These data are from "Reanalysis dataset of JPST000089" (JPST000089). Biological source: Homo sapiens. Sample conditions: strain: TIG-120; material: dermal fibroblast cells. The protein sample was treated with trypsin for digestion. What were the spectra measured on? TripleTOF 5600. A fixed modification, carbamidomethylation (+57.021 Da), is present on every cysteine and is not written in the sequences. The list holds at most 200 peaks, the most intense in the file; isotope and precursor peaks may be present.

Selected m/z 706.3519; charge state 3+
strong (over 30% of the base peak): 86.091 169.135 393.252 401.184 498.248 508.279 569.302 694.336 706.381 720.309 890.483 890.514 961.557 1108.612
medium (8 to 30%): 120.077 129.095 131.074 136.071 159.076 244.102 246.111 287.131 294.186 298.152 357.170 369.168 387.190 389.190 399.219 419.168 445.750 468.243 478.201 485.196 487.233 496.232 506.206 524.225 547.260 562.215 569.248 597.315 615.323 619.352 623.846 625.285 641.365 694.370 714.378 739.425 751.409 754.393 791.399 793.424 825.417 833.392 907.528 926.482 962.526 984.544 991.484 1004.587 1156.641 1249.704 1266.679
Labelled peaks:
ion	m/z
y2	294.186
y3	393.252
y4	508.279
y5	694.370
y6	793.424
y7	890.483
y7(2+)	445.750
y11	1266.679
y13(2+)	754.393
b2	159.076
b3	246.111
b7-H2O	720.309
b8-H2O	833.392
int. VWD	401.184
First choice: SASNYSQLGTFAPVWDVFK [0.90]
Modified residues: none | Formula: C99H141N23O29 | Theoretical neutral mass: 2116.0266 Da | Bond coverage: 10 of 18 | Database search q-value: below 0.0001 | Organism: Homo sapiens | Stretches of unproven order: S1-A2, N4-S6, Q7-L8, G9-A12, F18-K19